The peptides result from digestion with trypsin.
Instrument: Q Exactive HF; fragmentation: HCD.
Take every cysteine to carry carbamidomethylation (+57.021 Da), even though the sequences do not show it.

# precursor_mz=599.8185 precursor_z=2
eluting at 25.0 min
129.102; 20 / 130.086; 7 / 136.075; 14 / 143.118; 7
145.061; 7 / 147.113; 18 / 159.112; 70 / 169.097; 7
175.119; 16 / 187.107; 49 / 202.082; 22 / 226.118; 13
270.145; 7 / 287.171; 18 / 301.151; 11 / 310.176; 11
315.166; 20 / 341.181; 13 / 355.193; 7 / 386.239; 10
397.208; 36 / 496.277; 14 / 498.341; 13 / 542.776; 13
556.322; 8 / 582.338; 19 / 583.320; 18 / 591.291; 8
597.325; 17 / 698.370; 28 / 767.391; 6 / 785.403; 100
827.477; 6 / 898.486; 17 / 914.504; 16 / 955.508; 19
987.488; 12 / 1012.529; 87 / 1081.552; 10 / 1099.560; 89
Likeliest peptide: VSGGLSTTVSYK, 0.99
Formula: C52H87N13O19
Explained intensity: 78%
Bonds covered: 11 of 11
Neutral mass: 1197.622 Da
Marked peaks:
129.102; 20 "y1-H2O" / 130.086; 7 "y1-NH3" / 136.075; 14 "Y immonium" / 143.118; 7 "?"
145.061; 7 "int. SG" / 147.113; 18 "y1" / 159.112; 70 "a2" / 169.097; 7 "b2-H2O"
175.119; 16 "?" / 187.107; 49 "b2" / 202.082; 22 "int. SGG" / 226.118; 13 "b3-H2O"
270.145; 7 "?" / 287.171; 18 "?" / 301.151; 11 "b4" / 310.176; 11 "y2"
315.166; 20 "int. SGGL" / 341.181; 13 "?" / 355.193; 7 "?" / 386.239; 10 "?"
397.208; 36 "y3" / 496.277; 14 "y4" / 498.341; 13 "?" / 542.776; 13 "?"
556.322; 8 "?" / 582.338; 19 "?" / 583.320; 18 "?" / 591.291; 8 "?"
597.325; 17 "y5" / 698.370; 28 "y6" / 767.391; 6 "y7-H2O" / 785.403; 100 "y7"
827.477; 6 "?" / 898.486; 17 "y8" / 914.504; 16 "?" / 955.508; 19 "y9"
987.488; 12 "?" / 1012.529; 87 "y10" / 1081.552; 10 "y11-H2O" / 1099.560; 89 "y11"